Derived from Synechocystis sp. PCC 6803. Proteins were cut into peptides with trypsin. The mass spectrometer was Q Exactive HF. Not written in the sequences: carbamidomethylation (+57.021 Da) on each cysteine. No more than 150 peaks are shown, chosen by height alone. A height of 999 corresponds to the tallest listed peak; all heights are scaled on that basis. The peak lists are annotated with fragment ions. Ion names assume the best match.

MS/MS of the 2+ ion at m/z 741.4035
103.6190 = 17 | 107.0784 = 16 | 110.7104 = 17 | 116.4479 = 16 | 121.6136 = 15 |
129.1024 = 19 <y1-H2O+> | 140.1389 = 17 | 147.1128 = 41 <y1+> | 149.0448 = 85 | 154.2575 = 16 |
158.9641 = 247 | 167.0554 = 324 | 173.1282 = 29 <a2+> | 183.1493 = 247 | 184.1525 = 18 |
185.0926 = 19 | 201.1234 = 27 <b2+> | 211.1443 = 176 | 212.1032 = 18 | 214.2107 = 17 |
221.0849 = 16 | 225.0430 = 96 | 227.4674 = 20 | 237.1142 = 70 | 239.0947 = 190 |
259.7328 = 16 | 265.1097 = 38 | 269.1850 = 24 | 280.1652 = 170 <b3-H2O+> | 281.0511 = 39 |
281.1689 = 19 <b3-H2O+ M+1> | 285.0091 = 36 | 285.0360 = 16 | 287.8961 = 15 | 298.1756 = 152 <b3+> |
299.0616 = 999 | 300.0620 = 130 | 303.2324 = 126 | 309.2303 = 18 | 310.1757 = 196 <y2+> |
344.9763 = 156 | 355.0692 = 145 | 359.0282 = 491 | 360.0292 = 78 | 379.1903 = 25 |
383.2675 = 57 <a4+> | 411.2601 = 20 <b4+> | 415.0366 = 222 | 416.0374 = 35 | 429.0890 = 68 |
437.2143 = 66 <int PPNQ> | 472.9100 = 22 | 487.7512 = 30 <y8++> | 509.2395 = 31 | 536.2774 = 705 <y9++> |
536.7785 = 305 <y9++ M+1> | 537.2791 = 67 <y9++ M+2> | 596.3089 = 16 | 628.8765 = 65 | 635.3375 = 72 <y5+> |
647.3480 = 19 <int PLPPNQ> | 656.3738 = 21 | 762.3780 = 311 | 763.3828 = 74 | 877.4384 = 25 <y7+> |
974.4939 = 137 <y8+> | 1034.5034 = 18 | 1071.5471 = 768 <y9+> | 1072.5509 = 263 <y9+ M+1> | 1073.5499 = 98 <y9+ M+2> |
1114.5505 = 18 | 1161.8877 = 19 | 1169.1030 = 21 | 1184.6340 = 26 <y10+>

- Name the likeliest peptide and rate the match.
  LSPLPPNQPIDYK
Confidence in the match: 99%
Lower-ranked matches: n/a